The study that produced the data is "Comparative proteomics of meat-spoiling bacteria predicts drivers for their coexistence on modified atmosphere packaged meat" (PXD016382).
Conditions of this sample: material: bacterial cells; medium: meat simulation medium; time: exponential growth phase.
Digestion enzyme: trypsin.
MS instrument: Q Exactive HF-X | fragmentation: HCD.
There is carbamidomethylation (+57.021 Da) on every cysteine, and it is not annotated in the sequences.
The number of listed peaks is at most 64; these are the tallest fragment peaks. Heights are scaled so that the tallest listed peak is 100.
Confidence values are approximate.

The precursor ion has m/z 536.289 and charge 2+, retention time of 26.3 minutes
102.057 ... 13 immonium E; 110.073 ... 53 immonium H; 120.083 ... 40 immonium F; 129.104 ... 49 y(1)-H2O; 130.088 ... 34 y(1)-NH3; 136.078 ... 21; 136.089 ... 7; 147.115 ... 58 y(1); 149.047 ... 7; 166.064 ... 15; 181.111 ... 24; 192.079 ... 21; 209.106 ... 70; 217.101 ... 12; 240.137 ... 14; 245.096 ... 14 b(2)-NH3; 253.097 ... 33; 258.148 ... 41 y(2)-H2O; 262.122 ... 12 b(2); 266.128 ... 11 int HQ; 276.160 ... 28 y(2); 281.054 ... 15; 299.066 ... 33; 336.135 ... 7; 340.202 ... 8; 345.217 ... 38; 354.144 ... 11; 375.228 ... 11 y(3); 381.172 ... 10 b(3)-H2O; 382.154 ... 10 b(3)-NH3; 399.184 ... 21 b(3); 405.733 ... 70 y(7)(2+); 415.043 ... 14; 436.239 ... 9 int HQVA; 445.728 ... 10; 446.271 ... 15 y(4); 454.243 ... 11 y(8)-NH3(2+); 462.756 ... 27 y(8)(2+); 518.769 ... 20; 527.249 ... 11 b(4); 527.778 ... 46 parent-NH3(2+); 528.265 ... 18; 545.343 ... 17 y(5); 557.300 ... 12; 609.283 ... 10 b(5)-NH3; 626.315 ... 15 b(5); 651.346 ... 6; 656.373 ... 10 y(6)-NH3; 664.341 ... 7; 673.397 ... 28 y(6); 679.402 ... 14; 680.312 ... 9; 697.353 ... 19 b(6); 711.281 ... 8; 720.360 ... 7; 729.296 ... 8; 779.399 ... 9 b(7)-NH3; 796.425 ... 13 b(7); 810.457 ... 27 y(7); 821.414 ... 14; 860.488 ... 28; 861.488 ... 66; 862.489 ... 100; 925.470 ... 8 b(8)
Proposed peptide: FNHQVAVEK, probability 99%
Calculated monoisotopic mass: 1070.5509 Da; From protein: tRNA-specific adenosine deaminase (tadA, A0AAW9K3T5); Residues: 125-133; Protein's organism: Carnobacterium maltaromaticum; Neutral mass: 1070.563 Da; Residues the ladder does not order: none
Another precursor seems to contribute: DHTYPDPTK [z=2] - b(2) 253.097, y(3) 345.217, b(3) 354.144, y(5) 557.300, b(6) 729.296, y(7) 821.414